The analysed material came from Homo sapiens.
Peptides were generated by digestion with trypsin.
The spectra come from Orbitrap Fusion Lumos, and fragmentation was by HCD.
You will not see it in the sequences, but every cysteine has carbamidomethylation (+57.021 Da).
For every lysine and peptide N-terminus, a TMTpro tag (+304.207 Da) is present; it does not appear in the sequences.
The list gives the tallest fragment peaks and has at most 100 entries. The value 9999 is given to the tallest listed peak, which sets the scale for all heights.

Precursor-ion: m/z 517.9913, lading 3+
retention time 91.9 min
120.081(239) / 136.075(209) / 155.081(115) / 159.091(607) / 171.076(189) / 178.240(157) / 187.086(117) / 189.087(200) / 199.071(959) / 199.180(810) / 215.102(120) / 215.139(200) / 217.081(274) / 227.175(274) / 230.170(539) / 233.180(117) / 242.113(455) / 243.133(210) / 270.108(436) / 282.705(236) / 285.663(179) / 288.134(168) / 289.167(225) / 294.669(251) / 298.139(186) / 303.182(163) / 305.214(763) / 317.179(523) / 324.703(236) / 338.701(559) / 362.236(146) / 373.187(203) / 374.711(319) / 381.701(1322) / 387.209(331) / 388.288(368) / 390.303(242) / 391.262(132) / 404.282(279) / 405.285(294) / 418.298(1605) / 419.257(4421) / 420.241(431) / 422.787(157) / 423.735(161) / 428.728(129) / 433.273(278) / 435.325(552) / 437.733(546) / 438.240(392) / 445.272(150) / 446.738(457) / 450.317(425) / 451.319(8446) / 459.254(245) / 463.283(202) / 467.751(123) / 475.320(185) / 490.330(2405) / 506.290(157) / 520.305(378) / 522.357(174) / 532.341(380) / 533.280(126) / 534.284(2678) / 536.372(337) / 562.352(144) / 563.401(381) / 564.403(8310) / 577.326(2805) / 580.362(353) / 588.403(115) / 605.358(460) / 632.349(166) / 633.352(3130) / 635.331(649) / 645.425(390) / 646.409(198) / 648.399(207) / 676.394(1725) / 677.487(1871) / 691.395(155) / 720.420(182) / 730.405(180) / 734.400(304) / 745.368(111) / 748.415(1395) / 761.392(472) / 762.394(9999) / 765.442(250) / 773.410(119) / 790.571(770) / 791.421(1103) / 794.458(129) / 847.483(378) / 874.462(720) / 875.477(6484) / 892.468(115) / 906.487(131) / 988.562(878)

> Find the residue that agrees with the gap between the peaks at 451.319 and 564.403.
gap=113.084; residue=leucine or isoleucine (L/I); residue mass=113.084

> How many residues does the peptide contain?
It has 8 residues.

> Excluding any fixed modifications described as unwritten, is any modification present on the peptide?
None.

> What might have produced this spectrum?
DNVELILK - 99%

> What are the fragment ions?
762.394 b4 | 451.319 y1 | 564.403 y2 | 875.477 b5 | 633.352 b3 | 534.284 b2 | 677.487 y3 | 988.562 b6 | 199.180 internal LI-CO | 790.571 y4 | 305.214 cleaved tag | 605.358 a3 | 420.241 b1 | 847.483 a5 | 734.400 a4 | 227.175 internal LI | 282.705 y2++ | 243.133 internal EL | 215.139 internal EL-CO | 506.290 a2 | 745.368 b4-NH3

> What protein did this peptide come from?
ARF GTPase-activating protein GIT2 (GIT2, Q14161), residues 367 to 374.

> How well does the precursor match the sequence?
Against the calculated m/z of 517.9916, the error is -0.5 ppm.